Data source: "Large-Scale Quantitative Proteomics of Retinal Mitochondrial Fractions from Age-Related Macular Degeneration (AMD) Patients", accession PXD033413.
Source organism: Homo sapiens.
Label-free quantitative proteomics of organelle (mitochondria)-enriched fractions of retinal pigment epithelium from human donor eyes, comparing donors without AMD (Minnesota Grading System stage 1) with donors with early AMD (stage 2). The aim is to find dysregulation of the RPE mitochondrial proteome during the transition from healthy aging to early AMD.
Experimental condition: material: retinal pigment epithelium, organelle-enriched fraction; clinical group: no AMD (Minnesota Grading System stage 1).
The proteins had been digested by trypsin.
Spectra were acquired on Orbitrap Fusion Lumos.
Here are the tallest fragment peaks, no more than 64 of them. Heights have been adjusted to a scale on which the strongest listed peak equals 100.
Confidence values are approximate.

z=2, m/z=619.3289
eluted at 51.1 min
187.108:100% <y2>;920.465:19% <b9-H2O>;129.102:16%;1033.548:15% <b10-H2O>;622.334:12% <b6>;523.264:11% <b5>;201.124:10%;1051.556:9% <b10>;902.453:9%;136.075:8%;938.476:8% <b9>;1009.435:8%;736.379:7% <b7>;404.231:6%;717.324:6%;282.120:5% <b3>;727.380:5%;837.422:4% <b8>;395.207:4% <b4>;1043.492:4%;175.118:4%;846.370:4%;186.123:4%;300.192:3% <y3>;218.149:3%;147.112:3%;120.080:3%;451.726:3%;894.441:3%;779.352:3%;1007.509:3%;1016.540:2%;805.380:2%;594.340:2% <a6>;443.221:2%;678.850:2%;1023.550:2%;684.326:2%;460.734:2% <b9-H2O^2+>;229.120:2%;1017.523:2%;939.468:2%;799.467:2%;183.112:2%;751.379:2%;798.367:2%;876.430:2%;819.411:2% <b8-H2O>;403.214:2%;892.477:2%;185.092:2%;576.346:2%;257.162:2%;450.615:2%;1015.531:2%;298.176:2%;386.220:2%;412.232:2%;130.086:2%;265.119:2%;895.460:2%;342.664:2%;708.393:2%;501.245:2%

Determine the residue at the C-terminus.
Alanine, symbol A.

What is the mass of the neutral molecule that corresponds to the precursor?
Result 1236.643 Da; calc: (m/z − 1.00728) × 2.

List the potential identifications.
{"SGHLQVNTTLPA": 0.99}